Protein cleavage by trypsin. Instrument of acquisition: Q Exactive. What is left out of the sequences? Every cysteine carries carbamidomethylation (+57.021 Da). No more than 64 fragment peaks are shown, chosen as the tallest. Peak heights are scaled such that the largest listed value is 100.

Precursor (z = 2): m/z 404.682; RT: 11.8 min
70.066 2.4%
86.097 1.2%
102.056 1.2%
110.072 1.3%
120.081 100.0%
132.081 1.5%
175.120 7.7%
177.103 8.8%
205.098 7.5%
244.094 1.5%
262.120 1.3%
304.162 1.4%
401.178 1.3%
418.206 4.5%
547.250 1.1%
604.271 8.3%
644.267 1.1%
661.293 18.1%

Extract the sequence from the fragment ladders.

Since the precursor at m/z 404.682 has charge 2+, its neutral mass is 807.349 Da.

y-ion series, C-terminus onward, starting at 19.018 (water plus a proton):
y1 175.120: +156.102 = R
y2 304.162: +129.042 = E
y3 418.206: +114.044 = N
y4 547.250: +129.044 = E
y5 604.271: +57.021 = G
y6 661.293: +57.022 = G
Last y ion to MH+: 147.06 = F

Here is the b series, read from the N-terminus and starting from a proton (1.007):
b2 205.098: +204.091 = a gap that could be F + G
b3 262.120: +57.022 = G

The match is FGGENER (calculated mass 807.351 Da).

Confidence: 99%
Ion assignments:
imm. E 102.056
imm. F 120.081
y1 175.120
a2 177.103
b2 205.098
int(EN) 244.094
b3 262.120
y2 304.162
y3-17 401.178
y3 418.206
y4 547.250
y5 604.271
y6-17 644.267
y6 661.293